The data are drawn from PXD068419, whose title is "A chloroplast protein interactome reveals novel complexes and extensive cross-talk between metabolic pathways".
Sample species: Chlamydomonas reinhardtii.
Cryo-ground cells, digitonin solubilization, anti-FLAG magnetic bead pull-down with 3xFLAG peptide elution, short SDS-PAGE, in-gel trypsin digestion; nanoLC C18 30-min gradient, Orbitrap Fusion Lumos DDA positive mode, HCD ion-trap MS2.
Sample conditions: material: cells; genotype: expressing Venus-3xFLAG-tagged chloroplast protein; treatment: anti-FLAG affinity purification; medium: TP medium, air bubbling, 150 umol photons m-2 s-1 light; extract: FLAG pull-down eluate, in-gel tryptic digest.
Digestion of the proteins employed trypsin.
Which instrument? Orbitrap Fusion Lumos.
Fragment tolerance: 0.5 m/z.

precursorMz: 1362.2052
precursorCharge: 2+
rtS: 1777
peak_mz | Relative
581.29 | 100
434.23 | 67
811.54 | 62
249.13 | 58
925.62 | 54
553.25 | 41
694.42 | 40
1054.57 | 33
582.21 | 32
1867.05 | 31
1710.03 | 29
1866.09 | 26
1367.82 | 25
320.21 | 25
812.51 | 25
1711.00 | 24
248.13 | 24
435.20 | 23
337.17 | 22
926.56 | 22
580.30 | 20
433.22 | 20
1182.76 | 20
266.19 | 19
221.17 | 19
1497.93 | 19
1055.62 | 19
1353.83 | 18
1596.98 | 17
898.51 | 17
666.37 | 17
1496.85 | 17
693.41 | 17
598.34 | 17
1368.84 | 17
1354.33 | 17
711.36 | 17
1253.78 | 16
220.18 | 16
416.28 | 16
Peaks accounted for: 248.13 = b2-H2O, 249.13 = b2-NH3, 266.19 = b2, 320.21 = b3-NH3, 337.17 = b3, 416.28 = y3, 433.22 = b4-H2O, 434.23 = b4-NH3, 435.20 = b4-NH3 isotope, 580.30 = b5-H2O, 581.29 = b5-NH3, 582.21 = b5-NH3 isotope, 598.34 = b5, 693.41 = b6-H2O, 694.42 = b6-NH3, 711.36 = b6, 811.54 = y7, 812.51 = y7 isotope, 898.51 = b8-NH3, 925.62 = y8, 926.56 = y8 isotope, 1054.57 = y9, 1055.62 = y9 isotope, 1182.76 = y10, 1253.78 = y11, 1367.82 = y12, 1368.84 = y12 isotope, 1496.85 = y13, 1497.93 = y13 isotope, 1710.03 = y15, 1711.00 = y15 isotope, 1866.09 = y17, 1867.05 = y17 isotope
Putative IDs:
#1 QHANFLFGVNVENAKENPNALLQR: secure, 99%
Modifications: none; Formula: C120H187N37O36; Calculated monoisotopic mass: 2722.3939 Da; Precursor error: +0.7 ppm; Explained intensity: 87%; Cleavages seen: 14 of 23; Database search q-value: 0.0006